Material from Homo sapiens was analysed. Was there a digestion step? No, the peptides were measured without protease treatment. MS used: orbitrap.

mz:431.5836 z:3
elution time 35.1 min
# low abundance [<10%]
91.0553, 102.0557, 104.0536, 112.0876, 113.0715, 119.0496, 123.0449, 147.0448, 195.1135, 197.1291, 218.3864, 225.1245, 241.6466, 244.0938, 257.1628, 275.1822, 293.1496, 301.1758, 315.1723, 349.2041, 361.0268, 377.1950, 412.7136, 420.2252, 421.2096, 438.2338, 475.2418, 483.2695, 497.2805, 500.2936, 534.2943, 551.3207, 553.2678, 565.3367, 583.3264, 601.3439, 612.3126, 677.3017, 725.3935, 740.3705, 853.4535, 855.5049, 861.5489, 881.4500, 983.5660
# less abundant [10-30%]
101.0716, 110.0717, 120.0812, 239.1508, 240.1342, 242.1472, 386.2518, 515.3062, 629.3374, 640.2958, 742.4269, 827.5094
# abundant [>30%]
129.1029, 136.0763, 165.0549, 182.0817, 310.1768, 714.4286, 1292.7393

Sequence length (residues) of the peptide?
A total of 10 residues.

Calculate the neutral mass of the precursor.
1291.729 Da, found by subtracting 1.00728 from the m/z and multiplying the difference by 3.

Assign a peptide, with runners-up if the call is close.
  RTKNELLQKY - 0.99

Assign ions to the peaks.
immonium Q 101.0716; immonium E 102.0557; immonium R-NH3 112.0876; immonium Y 136.0763; y1 182.0817; b4-H2O++ 241.6466; y2-NH3 293.1496; y2 310.1768; b5++ 315.1723; b3 386.2518; y3-H2O 420.2252; y3-NH3 421.2096; y3 438.2338; b4-NH3 483.2695; b4 500.2936; y4-NH3 534.2943; y4 551.3207; a5 601.3439; b5-NH3 612.3126; b5 629.3374; a6 714.4286; b6-NH3 725.3935; b6 742.4269; a7 827.5094; b7 855.5049; b8 983.5660; precursor 1292.7393

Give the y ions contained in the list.
y1, y2, y3 and y4.